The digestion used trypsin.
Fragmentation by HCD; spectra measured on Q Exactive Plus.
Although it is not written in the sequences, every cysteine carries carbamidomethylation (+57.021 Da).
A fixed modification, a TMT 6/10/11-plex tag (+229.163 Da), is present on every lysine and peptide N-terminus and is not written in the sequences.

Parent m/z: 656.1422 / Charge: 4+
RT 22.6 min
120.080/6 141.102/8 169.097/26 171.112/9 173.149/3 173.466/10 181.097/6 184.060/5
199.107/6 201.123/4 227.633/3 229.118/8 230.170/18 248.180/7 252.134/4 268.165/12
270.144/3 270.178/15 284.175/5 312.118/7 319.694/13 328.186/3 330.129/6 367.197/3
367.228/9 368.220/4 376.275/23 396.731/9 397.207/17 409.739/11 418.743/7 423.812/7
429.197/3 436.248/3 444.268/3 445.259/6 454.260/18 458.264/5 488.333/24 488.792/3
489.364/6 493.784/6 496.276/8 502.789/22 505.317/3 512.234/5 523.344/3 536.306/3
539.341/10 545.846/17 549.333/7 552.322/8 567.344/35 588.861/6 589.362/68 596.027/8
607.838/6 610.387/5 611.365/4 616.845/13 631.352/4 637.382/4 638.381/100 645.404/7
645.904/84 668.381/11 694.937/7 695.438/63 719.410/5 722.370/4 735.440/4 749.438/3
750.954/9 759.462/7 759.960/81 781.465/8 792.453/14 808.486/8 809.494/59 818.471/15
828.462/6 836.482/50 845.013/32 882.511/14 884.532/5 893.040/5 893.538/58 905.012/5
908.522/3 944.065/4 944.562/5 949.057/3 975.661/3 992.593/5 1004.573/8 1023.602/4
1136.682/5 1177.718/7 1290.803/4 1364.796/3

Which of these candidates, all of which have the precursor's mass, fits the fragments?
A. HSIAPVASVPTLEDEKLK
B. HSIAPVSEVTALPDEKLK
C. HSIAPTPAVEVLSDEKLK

Answer: C
Number of matched b and y ions: 18 for A, 18 for B and 33 for C.

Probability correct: 0.99
Fragment matches:
ion	m/z
int AP-CO	141.10
int AP	169.10
int AV	171.11
int PT-H2O	181.10
int PT	199.11
int SI	201.12
b2^2	227.63
int VE	229.12
whole tag	230.17
int APT-H2O	252.13
int PAV	268.17
int APT	270.14
b3^2	284.18
b4^2	319.69
int VEV	328.19
int APTP	367.20
b1	367.23
b5^2	368.22
y1	376.28
int PAVE	397.21
b6-H2O^2	409.74
b6^2	418.74
y3^2	423.81
b2-H2O	436.25
b2	454.26
b7-H2O^2	458.26
y4^2	488.33
y2	489.36
b8-H2O^2	493.78
int PAVEV	496.28
b8^2	502.79
y5^2	545.85
b3-H2O	549.33
b9^2	552.32
b3	567.34
y6^2	589.36
y12^3	596.03
b10-H2O^2	607.84
a4	610.39
b10^2	616.85
b4	638.38
y7^2	645.90
y8^2	695.44
b5	735.44
y9-H2O^2	750.95
y9^2	759.96
a6	808.49
y10^2	809.49
b6-H2O	818.47
b6	836.48
y11^2	845.01
y12-H2O^2	884.53
y12^2	893.54
y13^2	944.07
y13^2 iso1	944.56
y4	975.66
y14^2	992.59
b8	1004.57
y6	1177.72
y7	1290.80